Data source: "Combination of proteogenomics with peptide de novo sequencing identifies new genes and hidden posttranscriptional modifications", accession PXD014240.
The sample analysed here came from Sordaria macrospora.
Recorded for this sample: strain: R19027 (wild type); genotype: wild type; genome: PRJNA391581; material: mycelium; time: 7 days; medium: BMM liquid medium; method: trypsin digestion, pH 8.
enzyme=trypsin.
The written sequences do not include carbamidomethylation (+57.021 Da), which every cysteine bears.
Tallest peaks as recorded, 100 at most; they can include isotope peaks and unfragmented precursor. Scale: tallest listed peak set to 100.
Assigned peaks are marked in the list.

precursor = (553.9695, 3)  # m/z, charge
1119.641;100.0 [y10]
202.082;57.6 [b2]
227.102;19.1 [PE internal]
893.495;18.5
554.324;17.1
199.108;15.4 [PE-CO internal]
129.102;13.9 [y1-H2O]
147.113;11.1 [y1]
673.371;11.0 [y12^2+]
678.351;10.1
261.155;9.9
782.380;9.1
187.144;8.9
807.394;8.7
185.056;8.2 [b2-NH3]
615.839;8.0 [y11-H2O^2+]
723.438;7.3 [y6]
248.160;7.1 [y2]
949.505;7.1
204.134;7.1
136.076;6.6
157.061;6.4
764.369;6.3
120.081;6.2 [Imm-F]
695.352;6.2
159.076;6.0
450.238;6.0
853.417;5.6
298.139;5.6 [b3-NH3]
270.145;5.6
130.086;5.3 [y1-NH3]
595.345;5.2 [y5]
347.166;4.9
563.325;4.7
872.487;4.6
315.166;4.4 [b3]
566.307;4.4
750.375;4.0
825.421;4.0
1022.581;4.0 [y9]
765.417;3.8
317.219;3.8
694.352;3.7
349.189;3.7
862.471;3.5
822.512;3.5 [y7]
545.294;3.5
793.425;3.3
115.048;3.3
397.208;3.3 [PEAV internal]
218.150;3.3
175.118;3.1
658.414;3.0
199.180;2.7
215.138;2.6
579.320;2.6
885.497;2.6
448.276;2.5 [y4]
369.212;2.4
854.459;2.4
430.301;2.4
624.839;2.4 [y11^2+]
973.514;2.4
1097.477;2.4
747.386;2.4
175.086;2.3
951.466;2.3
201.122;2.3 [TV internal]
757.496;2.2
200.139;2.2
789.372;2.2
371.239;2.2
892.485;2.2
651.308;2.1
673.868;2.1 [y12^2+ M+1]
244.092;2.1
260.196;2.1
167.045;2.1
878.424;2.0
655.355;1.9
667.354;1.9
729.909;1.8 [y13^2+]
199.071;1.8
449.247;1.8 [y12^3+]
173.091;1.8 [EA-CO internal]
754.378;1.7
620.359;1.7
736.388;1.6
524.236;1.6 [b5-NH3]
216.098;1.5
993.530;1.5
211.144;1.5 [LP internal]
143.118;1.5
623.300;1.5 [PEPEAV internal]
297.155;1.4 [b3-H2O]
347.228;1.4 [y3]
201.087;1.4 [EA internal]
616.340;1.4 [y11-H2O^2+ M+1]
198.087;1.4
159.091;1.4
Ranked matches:
1. SNLPEPEAVKFTVTK	secure
Chemical formula: C75H122N18O24
Theoretical neutral mass: 1658.8879 Da
Precursor error: -0.8 ppm
Share of listed intensity explained: 54%
From protein: Carnitine O-acetyltransferase, mitochondrial (SMACR_01845, A0A8S9A5W8)
Location: 393-407
Likely co-fragmented peptide: FRVYESAEDLTMAK, 3+, precursor 553.94. Ions: 218.15 y2, 349.19 y3, 450.24 y4, 563.33 y5, 566.31 b4, 678.35 y6, 695.35 b5, 782.38 b6, 807.39 y7, 853.42 b7, 878.42 y8